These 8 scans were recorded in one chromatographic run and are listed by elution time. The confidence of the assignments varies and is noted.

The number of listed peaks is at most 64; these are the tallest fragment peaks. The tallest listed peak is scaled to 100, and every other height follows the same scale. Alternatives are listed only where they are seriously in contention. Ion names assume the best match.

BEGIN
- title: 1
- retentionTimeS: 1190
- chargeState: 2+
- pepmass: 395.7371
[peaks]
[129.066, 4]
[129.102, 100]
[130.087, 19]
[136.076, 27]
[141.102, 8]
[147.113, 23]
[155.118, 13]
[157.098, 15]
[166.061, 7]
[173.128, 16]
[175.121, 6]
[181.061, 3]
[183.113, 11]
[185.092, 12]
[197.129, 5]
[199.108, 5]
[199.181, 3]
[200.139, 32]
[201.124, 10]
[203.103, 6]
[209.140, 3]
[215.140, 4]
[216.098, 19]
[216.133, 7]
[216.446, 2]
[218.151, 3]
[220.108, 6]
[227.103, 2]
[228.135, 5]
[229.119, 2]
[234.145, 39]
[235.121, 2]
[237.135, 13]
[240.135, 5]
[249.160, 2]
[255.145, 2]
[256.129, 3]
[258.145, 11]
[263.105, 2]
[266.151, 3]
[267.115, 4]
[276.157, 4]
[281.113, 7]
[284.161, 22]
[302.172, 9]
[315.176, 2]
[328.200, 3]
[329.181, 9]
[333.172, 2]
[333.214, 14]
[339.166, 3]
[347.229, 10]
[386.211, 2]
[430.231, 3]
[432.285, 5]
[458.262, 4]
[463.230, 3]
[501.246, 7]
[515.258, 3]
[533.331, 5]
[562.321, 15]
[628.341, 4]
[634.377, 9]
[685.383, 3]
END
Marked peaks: y1 +K (147.113), y2 +S (234.145), y3 +V (333.214), y4 +V (432.285), y5 +T (533.331), y6 +T (634.377), b2 +GV (157.098), b3 +T (258.145), b5 +TV (458.262), y1-17 (130.087), y2-18 (216.133), b3-18 (240.135), a2 (129.102), int. VT-28 (173.128), int. VT-18 (183.113), int. TT-18 (185.092), int. VT (201.124), int. TT (203.103), int. VTT-18 (284.161), int. VTT (302.172)
Top candidate: GVTTVVSK (firm, 99%)

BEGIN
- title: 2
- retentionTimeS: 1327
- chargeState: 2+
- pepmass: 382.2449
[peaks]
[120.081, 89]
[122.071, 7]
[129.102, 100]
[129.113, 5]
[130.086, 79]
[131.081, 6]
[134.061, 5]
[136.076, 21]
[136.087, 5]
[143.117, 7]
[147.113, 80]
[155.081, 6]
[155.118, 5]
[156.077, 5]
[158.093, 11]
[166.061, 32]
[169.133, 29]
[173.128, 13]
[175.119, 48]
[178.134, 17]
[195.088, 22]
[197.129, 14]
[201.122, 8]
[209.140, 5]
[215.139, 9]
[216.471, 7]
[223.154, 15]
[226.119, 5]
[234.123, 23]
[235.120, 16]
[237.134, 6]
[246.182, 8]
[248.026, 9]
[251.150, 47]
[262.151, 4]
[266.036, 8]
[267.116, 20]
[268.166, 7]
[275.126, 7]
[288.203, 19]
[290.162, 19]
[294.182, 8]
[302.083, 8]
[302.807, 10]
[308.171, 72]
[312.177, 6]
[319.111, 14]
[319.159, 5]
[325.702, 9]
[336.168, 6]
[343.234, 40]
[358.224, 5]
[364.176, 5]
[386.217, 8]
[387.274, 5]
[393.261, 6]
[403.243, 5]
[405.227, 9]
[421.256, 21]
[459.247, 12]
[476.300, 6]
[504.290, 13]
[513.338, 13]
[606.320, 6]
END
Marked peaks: y1 +K (147.113), y2 +V (246.182), y3 +P (343.234), y5 +GL (513.338), y6^2 +H (325.702), b2 +LH (251.150), b3 +G (308.171), b4 +L (421.256), y1-18 (129.102), y1-17 (130.086), b3-18 (290.162), b4-18 (403.243), a2 (223.154), a4 (393.261), int. GLP (268.166), int. HGLP (405.227)
Top candidate: LHGLPVK (firm, 99%)

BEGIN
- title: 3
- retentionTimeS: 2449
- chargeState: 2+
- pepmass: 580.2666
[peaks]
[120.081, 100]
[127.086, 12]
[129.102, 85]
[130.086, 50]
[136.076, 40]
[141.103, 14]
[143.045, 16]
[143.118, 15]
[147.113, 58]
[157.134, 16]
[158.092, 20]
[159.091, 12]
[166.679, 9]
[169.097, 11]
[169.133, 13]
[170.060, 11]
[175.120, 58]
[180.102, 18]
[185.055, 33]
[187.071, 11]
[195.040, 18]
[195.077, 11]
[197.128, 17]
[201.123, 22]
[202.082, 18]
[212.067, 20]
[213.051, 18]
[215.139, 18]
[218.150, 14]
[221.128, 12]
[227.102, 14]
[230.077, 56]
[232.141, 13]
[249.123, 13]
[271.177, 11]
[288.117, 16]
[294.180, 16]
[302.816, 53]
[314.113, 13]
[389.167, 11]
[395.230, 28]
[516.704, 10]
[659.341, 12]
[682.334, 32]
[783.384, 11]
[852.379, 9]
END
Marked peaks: y1 +K (147.113), y2 +F (294.180), y3 +T (395.230), y6 +TGE (682.334), y7 +T (783.384), b2 +DN (230.077), y1-18 (129.102), y1-17 (130.086), b2-18 (212.067), b2-17 (213.051), a2 (202.082), int. TGE (288.117), int. TTGE (389.167), F immonium (120.081)
Top candidate: DNFTTGETFK (firm, 99%)

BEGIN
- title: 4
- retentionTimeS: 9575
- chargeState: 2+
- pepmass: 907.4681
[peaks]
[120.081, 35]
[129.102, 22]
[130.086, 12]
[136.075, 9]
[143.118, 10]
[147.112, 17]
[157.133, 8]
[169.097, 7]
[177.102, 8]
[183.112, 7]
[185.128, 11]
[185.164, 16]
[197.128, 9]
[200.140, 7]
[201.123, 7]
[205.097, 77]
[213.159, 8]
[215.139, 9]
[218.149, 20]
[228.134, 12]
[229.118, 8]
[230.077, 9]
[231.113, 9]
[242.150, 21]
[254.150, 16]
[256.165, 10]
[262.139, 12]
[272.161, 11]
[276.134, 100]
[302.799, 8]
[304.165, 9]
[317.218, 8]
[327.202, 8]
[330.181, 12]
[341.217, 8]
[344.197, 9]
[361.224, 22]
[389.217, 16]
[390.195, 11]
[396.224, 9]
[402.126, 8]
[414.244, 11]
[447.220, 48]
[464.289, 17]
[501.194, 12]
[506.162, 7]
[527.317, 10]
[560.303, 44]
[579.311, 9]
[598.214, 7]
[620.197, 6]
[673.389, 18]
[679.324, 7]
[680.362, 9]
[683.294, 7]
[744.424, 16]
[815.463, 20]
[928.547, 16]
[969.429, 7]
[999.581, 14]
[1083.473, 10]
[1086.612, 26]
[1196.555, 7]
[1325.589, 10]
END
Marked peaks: y1 +K (147.112), y2 +D (262.139), y4 +GA (390.195), y5 +G (447.220), y6 +L (560.303), y7 +I (673.389), y8 +A (744.424), y9 +A (815.463), y10 +L (928.547), y11 +A (999.581), y12 +S (1086.612), b5 (501.194), y1-17 (130.086), b6-17 (598.214), a2 (129.102), int. LGG (228.134), int. LSA-18 (254.150), int. ALA (256.165), int. LSA (272.161), int. ALAA (327.202), int. ILGG (341.217), int. GDND (402.126)
Top candidate: VGDNDNLSALAAILGGADK (firm, 99%)
Probably mixed in: FGALVELNC(+57.02)ETDFVAK, 2+, precursor 906.94. Ions: b2 (205.097), y2 (218.149), b3 (276.134), y3 (317.218), b4 (389.217), y4 (464.289), y5 (579.311), y6 (680.362), y8 (969.429), y9 (1083.473), y10 (1196.555)

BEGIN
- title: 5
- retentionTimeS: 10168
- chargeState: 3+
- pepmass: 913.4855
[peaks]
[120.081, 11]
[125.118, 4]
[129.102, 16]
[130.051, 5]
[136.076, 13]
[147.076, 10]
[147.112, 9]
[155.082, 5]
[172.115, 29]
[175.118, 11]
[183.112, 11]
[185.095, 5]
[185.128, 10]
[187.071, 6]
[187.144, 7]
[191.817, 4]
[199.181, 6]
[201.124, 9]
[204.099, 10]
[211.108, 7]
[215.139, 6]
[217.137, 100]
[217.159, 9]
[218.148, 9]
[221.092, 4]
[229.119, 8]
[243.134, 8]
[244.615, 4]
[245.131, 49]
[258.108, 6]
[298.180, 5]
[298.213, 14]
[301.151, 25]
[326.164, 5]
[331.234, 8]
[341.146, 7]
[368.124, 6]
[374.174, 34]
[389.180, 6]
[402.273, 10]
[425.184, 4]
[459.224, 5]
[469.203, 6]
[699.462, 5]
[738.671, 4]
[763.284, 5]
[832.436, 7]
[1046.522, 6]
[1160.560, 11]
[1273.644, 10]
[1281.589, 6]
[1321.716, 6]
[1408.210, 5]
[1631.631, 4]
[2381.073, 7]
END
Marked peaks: y1 +K (147.112), y2 +A (218.148), y3 +L (331.234), y4 +A (402.273), b2 +MI (245.131), b3 +E (374.174), y1-18 (129.102), y2-17 (201.124), a2 (217.137), int. LA (185.128), int. EG (187.071), int. EV-18 (211.108), int. IE-28 (215.139), int. EV (229.119), int. IE (243.134), int. AEG (258.108), int. LLA (298.213), F immonium (120.081)
Top candidate: MIEVQGTAEGAPFSHEELLALLALAK (tentative, 60%)

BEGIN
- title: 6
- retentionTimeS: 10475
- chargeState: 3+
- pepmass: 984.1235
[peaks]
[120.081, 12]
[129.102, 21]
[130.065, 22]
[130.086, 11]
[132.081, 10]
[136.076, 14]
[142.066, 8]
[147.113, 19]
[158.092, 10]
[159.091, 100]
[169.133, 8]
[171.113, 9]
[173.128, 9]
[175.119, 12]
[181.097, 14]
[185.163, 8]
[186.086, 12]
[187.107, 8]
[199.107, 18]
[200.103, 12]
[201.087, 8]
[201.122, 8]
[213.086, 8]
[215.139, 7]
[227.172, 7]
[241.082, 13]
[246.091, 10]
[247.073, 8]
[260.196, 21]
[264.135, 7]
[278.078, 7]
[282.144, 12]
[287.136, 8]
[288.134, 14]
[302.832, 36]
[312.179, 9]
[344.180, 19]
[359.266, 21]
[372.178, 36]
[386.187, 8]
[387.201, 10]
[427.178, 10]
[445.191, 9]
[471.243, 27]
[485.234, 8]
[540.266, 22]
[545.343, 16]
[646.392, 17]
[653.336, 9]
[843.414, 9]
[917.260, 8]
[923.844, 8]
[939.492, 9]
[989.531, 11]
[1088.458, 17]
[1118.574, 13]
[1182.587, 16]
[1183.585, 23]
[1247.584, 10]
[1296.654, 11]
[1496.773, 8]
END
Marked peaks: y1 +K (147.113), y2 +L (260.196), y3 +V (359.266), y4 +W (545.343), y5 +T (646.392), y8 +DDI (989.531), y9 +E (1118.574), b2 +MD (247.073), b11 (1088.458), y1-18 (129.102), y1-17 (130.086), int. TGQ (287.136), int. TWV (387.201), int. DDIT (445.191), int. PTTGQ (485.234), W immonium (159.091)
Top candidate: MDPTTGQSAAQWLMNAEEDDITWVLK (good, 90%)

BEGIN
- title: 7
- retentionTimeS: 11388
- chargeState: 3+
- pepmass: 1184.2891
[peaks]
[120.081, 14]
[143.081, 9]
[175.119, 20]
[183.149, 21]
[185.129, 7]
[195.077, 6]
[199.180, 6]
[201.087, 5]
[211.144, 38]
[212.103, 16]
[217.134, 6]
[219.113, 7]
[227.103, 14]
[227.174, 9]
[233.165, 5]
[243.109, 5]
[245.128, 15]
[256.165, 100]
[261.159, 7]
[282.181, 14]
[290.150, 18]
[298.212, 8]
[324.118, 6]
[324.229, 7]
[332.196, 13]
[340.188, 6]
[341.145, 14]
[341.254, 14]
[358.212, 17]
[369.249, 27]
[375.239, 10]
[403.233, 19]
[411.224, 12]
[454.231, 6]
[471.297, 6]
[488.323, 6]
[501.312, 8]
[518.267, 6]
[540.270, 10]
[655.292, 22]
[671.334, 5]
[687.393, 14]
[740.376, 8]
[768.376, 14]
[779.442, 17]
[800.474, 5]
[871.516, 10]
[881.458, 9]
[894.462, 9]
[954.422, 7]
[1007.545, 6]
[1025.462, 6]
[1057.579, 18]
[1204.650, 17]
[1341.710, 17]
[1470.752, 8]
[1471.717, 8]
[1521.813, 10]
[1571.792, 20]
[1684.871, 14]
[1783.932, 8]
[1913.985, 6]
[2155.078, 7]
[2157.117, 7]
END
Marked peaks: y1 +R (175.119), y4 +NLV (501.312), y5 +W (687.393), y6 +I (800.474), y7 +A (871.516), y9 +GE (1057.579), y10 +F (1204.650), y11 +H (1341.710), y12 +E (1470.752), y13 +T (1571.792), y14 +I (1684.871), y15 +V (1783.932), y18 +NQE (2155.078), b2 +AA (143.081), b3 +L (256.165), b4 +L (369.249), a4 (341.254), int. PLA (282.181), int. ALL (298.212), int. LFP (358.212), int. PLAE (411.224), int. LLFP (471.297), int. PLAEED (655.292), F immonium (120.081)
Top candidate: AALLFPLAEEDLINQEVITEHFGEAIWNLVR (firm, 99%)

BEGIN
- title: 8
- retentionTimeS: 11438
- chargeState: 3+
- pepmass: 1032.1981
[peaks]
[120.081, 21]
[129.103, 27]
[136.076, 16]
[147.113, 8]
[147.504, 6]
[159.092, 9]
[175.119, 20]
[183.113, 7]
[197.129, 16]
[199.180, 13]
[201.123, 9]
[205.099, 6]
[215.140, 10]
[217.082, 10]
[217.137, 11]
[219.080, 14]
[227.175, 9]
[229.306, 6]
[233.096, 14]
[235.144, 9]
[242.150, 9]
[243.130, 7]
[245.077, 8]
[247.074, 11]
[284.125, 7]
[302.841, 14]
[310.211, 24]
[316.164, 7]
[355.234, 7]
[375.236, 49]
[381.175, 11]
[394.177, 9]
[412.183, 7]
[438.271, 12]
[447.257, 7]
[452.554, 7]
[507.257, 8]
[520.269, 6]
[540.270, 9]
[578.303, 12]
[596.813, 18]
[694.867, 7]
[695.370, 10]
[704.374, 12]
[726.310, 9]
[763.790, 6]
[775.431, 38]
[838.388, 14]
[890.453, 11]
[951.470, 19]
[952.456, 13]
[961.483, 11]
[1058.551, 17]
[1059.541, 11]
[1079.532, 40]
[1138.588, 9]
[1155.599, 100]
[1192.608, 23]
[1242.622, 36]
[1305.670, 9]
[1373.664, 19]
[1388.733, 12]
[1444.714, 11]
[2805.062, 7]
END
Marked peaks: y1 +R (175.119), y3 +SI (375.236), y7 (775.431), y8 +D (890.453), y9 +A (961.483), y10 +P (1058.551), y11 +P (1155.599), y11^2 (578.303), y12 +S (1242.622), y13 +M (1373.664), y14 +A (1444.714), b2 +DM (247.074), b7 (838.388), b8 +L (951.470), b9 +Q (1079.532), b9^2 (540.270), b10 +I (1192.608), b10^2 (596.813), y11-17 (1138.588), b12-18 (1388.733), b12-18^2 (694.867), b12-17^2 (695.370), a2 (219.080), int. SI-18 (183.113), int. LT-18 (197.129), int. LL-28 (199.180), int. SI (201.123), int. TM-28 (205.099), int. LT (215.140), int. LL (227.175), int. TM (233.096), int. LQ (242.150), int. PAD (284.125), int. LLQ (355.234), int. PPAD (381.175)
Top candidate: DMVQNHLLQILTMIAMSPPADLTADSIR (firm, 99%)

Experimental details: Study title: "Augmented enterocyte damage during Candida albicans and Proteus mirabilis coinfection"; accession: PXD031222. The study's record names Candida albicans and Proteus mirabilis HI4320. Pellets were bead-beaten in SDS lysis buffer; supernatants were concentrated on C4 SPE. Proteins were reduced, alkylated, acetone-precipitated and digested with trypsin/LysC. Nano-LC on a 50 cm C18 column, positive ESI, Q Exactive HF data-dependent Top15 HCD, label-free. Experimental condition: strain: HI4320; medium: KBM cell culture medium; treatment: none (unconditioned medium); time: 5 h. Enzyme: trypsin. MS/MS acquired on Q Exactive HF.